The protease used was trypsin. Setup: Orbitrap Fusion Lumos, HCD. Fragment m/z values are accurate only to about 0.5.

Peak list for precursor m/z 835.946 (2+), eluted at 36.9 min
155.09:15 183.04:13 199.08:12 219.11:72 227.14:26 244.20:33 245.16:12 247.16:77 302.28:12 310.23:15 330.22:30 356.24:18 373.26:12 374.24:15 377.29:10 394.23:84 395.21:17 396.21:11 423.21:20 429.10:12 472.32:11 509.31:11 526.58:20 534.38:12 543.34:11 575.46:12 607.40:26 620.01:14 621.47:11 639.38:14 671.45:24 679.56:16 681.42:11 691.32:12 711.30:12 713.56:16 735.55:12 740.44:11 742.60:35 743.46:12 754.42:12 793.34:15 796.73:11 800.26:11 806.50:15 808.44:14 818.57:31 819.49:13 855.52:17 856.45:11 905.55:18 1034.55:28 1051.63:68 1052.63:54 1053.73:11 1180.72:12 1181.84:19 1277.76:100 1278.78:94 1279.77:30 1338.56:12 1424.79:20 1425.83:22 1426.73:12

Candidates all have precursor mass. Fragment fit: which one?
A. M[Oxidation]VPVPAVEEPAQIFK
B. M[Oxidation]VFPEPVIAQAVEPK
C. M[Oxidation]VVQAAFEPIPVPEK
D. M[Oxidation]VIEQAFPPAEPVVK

The answer is M[Oxidation]VFPEPVIAQAVEPK, option B.

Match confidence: 0.99
Assignments:
y12 1277.76
y12 M+1 1278.78
b3 394.23
b2 247.16
a2 219.11
y10 1051.63
y10 M+1 1052.63
y7 742.60
y2 244.20
y2-NH3 227.14
y6 671.45
y13 M+1 1425.83
y13 1424.79
y10²⁺ 526.58
y3-NH3 356.24
y8 855.52
b3 M+1 395.21
y12²⁺ 639.38
y7 M+1 743.46
y3 373.26
y11 1180.72
y4 472.32
y8 M+1 856.45
y5 543.34